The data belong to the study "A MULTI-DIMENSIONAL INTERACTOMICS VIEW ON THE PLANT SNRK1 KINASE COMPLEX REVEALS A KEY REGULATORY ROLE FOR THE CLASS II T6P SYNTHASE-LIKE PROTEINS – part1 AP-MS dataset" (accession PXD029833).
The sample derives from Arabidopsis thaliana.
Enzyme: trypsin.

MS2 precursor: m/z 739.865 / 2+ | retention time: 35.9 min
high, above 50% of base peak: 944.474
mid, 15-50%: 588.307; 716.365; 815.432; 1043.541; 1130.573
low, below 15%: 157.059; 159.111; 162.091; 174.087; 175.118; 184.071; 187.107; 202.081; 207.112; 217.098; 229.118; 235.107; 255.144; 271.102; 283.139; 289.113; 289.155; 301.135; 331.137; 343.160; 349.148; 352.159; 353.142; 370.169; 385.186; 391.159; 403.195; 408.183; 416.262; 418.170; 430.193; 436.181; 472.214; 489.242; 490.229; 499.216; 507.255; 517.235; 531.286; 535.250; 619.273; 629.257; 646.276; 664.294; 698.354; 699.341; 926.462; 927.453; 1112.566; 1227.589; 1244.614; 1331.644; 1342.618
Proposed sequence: FSNSVEVQGDQIR (very high, 99%)
Modified residues: none
Chemical formula: C62H99N19O23
Neutral mass: 1477.715 Da
Order not shown by the fragments: Q11-I12
What each peak is: 944.474 -> y8; 716.365 -> y6; 815.432 -> y7; 1043.541 -> y9; 588.307 -> y5; 1130.573 -> y10; 418.170 -> b4-H2O; 416.262 -> y3; 926.462 -> y8-H2O; 1244.614 -> y11; 436.181 -> b4; 175.118 -> y1; 207.112 -> a2; 235.107 -> b2; 517.235 -> b5-H2O; 271.102 -> SNS-H2O internal; 202.081 -> SN internal; 699.341 -> y6-NH3; 1331.644 -> y12; 507.255 -> a5; 349.148 -> b3; 331.137 -> b3-H2O; 289.113 -> SNS internal; 927.453 -> y8-NH3; 531.286 -> y4; 698.354 -> y6-H2O; 535.250 -> b5; 430.193 -> NSVE internal; 646.276 -> b6-H2O; 1112.566 -> y10-H2O; 184.071 -> SN-H2O internal; 1227.589 -> y11-NH3; 664.294 -> b6; 159.111 -> SV-CO internal; 229.118 -> VE internal; 174.087 -> SN-CO internal; 408.183 -> a4; 217.098 -> b2-H2O; 187.107 -> SV internal